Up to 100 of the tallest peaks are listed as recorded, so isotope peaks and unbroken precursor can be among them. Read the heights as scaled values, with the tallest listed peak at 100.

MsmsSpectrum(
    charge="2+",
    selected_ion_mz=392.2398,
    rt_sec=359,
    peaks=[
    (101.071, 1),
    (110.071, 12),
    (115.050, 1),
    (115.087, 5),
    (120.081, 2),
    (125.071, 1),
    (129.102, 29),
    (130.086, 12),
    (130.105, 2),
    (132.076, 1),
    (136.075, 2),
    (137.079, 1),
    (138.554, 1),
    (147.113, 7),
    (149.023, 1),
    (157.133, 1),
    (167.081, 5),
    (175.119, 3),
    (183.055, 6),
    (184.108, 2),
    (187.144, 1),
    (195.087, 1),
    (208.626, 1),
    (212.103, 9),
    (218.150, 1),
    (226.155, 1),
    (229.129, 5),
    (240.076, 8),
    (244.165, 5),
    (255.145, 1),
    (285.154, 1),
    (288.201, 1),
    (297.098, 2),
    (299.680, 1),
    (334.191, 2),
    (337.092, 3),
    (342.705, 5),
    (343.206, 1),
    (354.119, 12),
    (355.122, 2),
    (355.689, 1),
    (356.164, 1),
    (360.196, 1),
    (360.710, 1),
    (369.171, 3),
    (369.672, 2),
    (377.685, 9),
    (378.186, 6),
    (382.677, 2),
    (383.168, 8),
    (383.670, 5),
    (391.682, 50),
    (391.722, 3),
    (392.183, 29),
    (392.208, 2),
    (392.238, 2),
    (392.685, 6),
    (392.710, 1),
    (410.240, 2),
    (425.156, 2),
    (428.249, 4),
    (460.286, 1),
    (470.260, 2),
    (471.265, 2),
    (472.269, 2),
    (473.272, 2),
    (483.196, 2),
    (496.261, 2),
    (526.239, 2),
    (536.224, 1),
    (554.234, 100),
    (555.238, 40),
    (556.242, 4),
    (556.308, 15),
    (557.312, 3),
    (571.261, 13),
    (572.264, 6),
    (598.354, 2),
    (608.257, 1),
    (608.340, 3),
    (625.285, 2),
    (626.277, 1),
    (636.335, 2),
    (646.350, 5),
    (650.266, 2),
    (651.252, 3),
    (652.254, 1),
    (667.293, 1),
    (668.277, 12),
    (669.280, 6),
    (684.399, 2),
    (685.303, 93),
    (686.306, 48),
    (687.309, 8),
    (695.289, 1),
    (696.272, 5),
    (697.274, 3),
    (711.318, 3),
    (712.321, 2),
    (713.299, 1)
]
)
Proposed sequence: VKGAPSPK (prob. 90%)
PTMs: none; Monoisotopic mass: 782.4650 Da; Mass error: +0.0 ppm; Intensity explained: 13%; Cleavages seen: 5 of 7; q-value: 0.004; Protein match: Myopalladin (MYPN, Q86TC9); Residues: 458-465; Order not fixed by the main ion series: G3-A4, P5-S6
Identified fragments: 129.102 y1-H2O+; 130.086 y1-NH3+; 130.105 y1-H2O+ iso1; 147.113 y1+; 226.155 y2-H2O+; 244.165 y2+; 334.191 y7-NH3++; 342.705 y7++; 343.206 y7++ iso1; 392.238 parent++; 410.240 y4-H2O+; 428.249 y4+; 556.308 y6+; 557.312 y6+ iso1; 684.399 y7+

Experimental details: Species: Homo sapiens. Conditions of this sample: material: right atrium biopsy; clinical group: mitral valve regurgitation; fraction: 12. The digesting enzyme was trypsin. Which instrument and fragmentation? Q Exactive and HCD.